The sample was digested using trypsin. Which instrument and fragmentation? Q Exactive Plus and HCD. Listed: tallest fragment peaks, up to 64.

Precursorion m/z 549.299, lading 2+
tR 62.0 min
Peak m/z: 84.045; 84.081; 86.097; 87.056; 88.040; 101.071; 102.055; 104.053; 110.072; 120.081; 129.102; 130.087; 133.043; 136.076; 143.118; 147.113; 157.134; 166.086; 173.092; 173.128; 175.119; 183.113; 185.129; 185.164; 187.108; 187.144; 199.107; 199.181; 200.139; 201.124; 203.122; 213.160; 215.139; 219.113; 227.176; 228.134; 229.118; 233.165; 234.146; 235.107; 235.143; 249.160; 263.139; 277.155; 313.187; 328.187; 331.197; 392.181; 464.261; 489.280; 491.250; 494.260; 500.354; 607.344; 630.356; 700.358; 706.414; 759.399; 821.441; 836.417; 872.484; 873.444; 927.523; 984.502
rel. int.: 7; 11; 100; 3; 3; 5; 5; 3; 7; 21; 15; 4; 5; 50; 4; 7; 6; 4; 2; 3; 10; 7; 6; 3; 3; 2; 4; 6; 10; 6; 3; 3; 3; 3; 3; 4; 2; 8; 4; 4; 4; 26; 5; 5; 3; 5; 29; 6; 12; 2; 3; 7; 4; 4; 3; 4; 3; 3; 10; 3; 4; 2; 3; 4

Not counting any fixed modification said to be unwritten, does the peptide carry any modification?
Negative.

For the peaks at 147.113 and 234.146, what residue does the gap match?
Spacing 87.033 -> serine (S), residue mass 87.032.

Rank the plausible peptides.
{"LYDVLYPSK": "99%"}

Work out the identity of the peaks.
86.097 imm(L/I), 136.076 imm(Y), 331.197 y3, 249.160 a2, 129.102 y1-18, 84.081 imm(K-17), 821.441 y7, 147.113 y1, 494.260 y4, 392.181 b3, 328.187 int(DVL), 277.155 b2, 130.087 y1-17, 984.502 y8, 607.344 y5, 234.146 y2, 88.040 imm(D), 491.250 b4, 706.414 y6, 185.164 int(VL-28), 313.187 y3-18, 213.160 int(VL)

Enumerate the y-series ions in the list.
y1, y2, y3, y4, y5, y6, y7 and y8.